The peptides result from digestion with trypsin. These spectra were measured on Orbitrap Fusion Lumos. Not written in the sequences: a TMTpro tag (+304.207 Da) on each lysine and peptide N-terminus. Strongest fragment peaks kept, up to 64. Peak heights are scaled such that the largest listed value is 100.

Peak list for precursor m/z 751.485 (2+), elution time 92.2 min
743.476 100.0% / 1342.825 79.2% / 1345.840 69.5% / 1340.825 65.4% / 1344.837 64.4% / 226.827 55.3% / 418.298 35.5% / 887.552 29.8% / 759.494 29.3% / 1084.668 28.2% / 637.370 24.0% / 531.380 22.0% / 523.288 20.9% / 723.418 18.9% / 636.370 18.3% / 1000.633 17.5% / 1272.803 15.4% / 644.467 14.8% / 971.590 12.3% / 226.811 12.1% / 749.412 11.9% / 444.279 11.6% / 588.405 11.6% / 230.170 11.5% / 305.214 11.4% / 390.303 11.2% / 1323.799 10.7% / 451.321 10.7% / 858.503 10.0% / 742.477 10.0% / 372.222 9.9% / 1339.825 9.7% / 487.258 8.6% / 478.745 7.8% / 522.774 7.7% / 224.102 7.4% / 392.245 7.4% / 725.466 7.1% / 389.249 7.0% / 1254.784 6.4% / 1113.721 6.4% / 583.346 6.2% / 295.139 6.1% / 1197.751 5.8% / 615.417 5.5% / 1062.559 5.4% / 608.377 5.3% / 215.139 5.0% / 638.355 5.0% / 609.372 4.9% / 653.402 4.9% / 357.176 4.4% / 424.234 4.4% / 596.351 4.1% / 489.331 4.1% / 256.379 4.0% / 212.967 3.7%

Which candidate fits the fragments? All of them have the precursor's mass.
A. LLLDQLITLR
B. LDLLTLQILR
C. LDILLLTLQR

Answer: A
How many b and y ions match? 13 for A, 4 for B and 4 for C.

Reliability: high
Identified fragments:
- 305.214: intact tag
- 357.176: int(LDQ)
- 372.222: y3-NH3
- 389.249: y3
- 390.303: a1
- 418.298: b1
- 531.380: b2
- 615.417: y5
- 644.467: b3
- 725.466: y6-H2O
- 742.477: precursor-H2O^2
- 743.476: y6
- 759.494: b4
- 858.503: y7
- 887.552: b5
- 971.590: y8
- 1000.633: b6
- 1084.668: y9
- 1113.721: b7
- 1197.751: b8-NH3